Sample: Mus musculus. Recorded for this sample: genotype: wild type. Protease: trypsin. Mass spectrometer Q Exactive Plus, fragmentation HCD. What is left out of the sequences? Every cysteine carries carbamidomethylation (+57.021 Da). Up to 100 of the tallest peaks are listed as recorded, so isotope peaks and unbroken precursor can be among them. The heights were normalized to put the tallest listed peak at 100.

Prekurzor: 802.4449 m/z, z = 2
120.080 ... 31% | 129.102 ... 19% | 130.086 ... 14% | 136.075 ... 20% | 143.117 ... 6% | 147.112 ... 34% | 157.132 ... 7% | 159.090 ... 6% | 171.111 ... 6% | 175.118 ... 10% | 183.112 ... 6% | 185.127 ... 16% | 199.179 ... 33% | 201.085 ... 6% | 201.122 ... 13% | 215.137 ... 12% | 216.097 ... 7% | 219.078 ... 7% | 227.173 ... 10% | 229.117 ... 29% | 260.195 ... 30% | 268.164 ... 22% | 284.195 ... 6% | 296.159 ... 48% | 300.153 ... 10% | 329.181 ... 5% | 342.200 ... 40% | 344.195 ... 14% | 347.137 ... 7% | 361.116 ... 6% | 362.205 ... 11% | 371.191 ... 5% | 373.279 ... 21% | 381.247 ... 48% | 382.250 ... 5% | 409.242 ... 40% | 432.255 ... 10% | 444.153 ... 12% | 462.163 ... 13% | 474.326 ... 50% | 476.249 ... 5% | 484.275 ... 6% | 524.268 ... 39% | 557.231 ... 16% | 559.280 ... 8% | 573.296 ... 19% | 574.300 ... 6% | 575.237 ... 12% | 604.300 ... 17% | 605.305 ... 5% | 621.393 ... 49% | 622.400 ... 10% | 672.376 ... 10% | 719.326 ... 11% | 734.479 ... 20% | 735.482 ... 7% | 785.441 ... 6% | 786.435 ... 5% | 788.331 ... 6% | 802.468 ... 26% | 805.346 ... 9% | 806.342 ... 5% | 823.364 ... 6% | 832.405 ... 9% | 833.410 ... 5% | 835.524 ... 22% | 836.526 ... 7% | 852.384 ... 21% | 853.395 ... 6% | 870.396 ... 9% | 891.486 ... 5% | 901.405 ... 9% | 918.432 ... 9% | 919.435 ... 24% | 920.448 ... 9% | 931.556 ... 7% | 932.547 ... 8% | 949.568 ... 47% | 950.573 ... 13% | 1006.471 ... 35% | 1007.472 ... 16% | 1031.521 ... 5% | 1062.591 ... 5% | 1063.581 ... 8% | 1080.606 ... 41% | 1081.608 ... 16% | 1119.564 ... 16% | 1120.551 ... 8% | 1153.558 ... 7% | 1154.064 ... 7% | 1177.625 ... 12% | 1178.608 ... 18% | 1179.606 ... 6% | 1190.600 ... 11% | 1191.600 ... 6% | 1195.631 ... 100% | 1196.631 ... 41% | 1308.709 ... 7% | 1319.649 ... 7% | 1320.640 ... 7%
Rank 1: (pyro)-QALIDMNTLFTLLK, probability 99%
Modifications: cyclisation to pyroglutamate on the N-terminus | Elemental formula: C74H122N16O21S | Theoretical neutral mass: 1602.8691 Da | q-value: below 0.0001 | Protein: Iron-sulfur clusters transporter ABCB7, mitochondrial (Abcb7, Q61102) | Location: 436-449
Annotated peaks: immonium F = 120.080 | y1-H2O = 129.102 | y1-NH3 = 130.086 | y1 = 147.112 | int LI-CO = 199.179 | int ID-CO = 201.122 | int TL = 215.137 | int NT = 216.097 | int LI = 227.173 | int ID = 229.117 | y2 = 260.195 | a3 = 268.164 | b3 = 296.159 | int NTL = 329.181 | int LID = 342.200 | int TLF-H2O = 344.195 | int MNT = 347.137 | int DMN = 361.116 | int TLF = 362.205 | y3 = 373.279 | a4 = 381.247 | a4 isotope = 382.250 | b4 = 409.242 | int DMNT = 462.163 | y4 = 474.326 | int NTLF = 476.249 | b5 = 524.268 | y5 = 621.393 | y5 isotope = 622.400 | y6 = 734.479 | y6 isotope = 735.482 | y7 = 835.524 | y7 isotope = 836.526 | b8-H2O = 852.384 | b8 = 870.396 | y8-H2O = 931.556 | y8-NH3 = 932.547 | y8 = 949.568 | y8 isotope = 950.573 | y9-H2O = 1062.591 | y9-NH3 = 1063.581 | y9 = 1080.606 | y9 isotope = 1081.608 | y10-H2O = 1177.625 | y10-NH3 = 1178.608 | y10-NH3 isotope = 1179.606 | y10 = 1195.631 | y10 isotope = 1196.631 | y11 = 1308.709
Probable co-eluting peptide: LAVEALSSLDGDLSGR, charge 2, m/z 801.92; its peaks: y1 = 175.118 | b2 = 185.127 | b3 = 284.195 | y4 = 432.255 | b5 = 484.275 | y6 = 604.300 | y7 = 719.326 | y8 = 832.405 | y10 = 1006.471 | y11 = 1119.564 | y12 = 1190.600